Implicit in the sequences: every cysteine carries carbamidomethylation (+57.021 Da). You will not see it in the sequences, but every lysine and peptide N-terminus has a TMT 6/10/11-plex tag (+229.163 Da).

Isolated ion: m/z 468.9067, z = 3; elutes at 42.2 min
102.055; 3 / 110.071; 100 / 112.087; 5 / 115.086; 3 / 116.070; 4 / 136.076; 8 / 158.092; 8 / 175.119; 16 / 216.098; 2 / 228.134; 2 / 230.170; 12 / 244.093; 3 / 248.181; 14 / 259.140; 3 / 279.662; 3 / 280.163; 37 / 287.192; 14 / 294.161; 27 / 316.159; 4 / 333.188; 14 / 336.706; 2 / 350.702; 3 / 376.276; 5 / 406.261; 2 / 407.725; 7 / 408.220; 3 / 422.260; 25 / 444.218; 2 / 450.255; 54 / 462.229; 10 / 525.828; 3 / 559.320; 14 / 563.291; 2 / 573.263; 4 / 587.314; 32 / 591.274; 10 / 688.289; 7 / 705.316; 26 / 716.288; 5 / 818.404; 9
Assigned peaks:
| m/z | ion |
|---|---|
| 175.119 | y1 |
| 333.188 | y3 |
| 462.229 | y4 |
| 591.274 | y5 |
| 705.316 | y6 |
| 818.404 | y7 |
| 287.192 | b1 |
| 450.255 | b2 |
| 587.314 | b3 |
| 294.161 | b3++ |
| 350.702 | b4++ |
| 407.725 | b5++ |
| 158.092 | y1-NH3 |
| 259.140 | y2-NH3 |
| 316.159 | y3-NH3 |
| 444.218 | y4-H2O |
| 573.263 | y5-H2O |
| 688.289 | y6-NH3 |
| 422.260 | a2 |
| 559.320 | a3 |
| 216.098 | int NE-CO |
| 228.134 | int LN |
| 244.093 | int NE |
| 102.055 | Imm-E |
| 110.071 | Imm-H |
| 112.087 | Imm-R-NH3 |
| 136.076 | Imm-Y |
| 230.170 | intact tag |
Proposed peptides:
1. GYHLNEEGTR [very high, 99%]
PTMs: only the fixed ones
Elemental formula: C57[13C]4H94N17[15N]O20
Theoretical neutral mass: 1403.6996 Da
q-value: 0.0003
Organism: Bos taurus

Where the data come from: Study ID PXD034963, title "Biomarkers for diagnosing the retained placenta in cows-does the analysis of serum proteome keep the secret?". Taxon: Bos taurus. Conditions of this sample: material: serum; time: 12-24 h after calving; mixed groups: retained placenta and physiologic puerperium samples plus pooled internal standard. Proteolytic enzyme: trypsin. Data were collected on Q Exactive.